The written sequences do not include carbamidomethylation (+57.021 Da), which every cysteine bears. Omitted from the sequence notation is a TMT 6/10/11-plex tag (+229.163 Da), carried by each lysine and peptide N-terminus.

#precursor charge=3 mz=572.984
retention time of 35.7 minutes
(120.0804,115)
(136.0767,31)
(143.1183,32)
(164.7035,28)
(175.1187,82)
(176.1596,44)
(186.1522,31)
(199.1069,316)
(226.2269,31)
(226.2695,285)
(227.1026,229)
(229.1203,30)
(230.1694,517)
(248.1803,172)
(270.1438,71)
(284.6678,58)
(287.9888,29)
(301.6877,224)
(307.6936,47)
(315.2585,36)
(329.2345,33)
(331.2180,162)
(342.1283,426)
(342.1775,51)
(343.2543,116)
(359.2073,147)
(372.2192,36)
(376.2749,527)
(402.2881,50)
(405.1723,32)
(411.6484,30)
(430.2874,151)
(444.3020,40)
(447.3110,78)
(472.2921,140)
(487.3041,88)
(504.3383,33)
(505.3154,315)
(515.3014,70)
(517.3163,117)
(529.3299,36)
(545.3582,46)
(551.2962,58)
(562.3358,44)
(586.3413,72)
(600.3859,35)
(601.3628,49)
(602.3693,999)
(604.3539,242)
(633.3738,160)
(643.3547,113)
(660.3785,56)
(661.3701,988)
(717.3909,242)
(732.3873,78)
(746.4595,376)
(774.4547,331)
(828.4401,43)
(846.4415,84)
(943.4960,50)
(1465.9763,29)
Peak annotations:
199.1069	internal PE-CO
227.1026	internal PE
230.1694	tag ion
301.6877	y3²⁺
331.2180	b1
342.1283	internal PED
359.2073	y4²⁺
376.2749	y1
402.2881	a2
430.2874	b2
487.3041	y2-H2O
505.3154	y2
517.3163	b3
586.3413	b4-H2O
602.3693	y3
604.3539	b4
633.3738	a5
643.3547	b5-H2O
661.3701	b5
717.3909	y4
746.4595	a6
774.4547	b6
828.4401	y5-H2O
846.4415	y5
943.4960	y6
What it could be:
#1 TVSSGLPEDPEK (confidence 0.99)
PTMs: only the fixed ones | Theoretical neutral mass: 1715.9347 Da | Bonds covered: 11 of 11 | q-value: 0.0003 | Protein match: Neuron navigator 3 (NAV3, Q8IVL0) | Location: 963-974 | Neutral mass: 1715.930 Da

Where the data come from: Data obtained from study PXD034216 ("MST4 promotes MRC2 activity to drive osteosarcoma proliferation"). Organism of origin: Homo sapiens. The proteins were cleaved with trypsin. Instrument: Orbitrap Fusion; fragmentation: HCD.